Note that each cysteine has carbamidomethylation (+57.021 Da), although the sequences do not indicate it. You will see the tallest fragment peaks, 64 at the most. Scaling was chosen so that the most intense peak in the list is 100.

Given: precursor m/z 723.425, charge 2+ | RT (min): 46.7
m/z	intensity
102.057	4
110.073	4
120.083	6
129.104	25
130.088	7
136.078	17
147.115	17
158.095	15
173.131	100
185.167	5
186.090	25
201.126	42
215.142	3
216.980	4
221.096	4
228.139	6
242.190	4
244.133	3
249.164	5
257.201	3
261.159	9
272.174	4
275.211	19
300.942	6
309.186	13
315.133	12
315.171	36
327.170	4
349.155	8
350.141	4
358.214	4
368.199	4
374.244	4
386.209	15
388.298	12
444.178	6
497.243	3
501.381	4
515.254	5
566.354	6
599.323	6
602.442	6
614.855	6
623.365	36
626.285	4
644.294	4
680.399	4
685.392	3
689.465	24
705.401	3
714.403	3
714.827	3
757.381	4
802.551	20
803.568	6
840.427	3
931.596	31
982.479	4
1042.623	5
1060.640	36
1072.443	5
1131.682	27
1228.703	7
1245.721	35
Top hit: SINAEEISTIIKK
Assignment confidence: 0.99
PTMs: none | Theoretical neutral mass: 1444.8137 Da | Explained intensity: 80% | Cleavages seen: 10 of 12 | Protein match: ATP synthase subunit alpha (atpA, A0A1D2K0N9) | Location: 2-14 | Precursor neutral mass: 1444.835 Da
Fragment ions: {"173.13": "a2", "201.13": "b2", "1060.64": "y9", "315.17": "b3", "623.37": "y11^2+", "1245.72": "y11", "931.60": "y8", "1131.68": "y10", "186.09": "internal-NA", "129.10": "y1-H2O", "689.47": "y6", "802.55": "y7", "275.21": "y2", "147.12": "y1", "158.10": "internal-NA-CO", "386.21": "b4", "388.30": "y3", "315.13": "internal-NAE", "130.09": "y1-NH3", "1228.70": "y11-NH3", "228.14": "internal-IN", "444.18": "internal-NAEE", "614.86": "y11-NH3^2+", "515.25": "b5", "1042.62": "y9-H2O", "358.21": "a4", "102.06": "imm. E", "242.19": "internal-IK", "644.29": "b6", "368.20": "b4-H2O", "501.38": "y4", "626.29": "b6-H2O", "757.38": "b7", "215.14": "internal-TI", "497.24": "b5-H2O", "257.20": "y2-H2O"}

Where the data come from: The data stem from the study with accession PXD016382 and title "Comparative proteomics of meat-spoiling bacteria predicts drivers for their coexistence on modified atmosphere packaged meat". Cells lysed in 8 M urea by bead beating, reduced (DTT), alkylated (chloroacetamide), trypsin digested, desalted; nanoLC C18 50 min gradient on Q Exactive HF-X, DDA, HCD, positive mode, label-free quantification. Experimental condition: material: bacterial cells; medium: meat simulation medium; time: exponential growth phase. Digestion: trypsin. These are HCD spectra acquired on Q Exactive HF-X.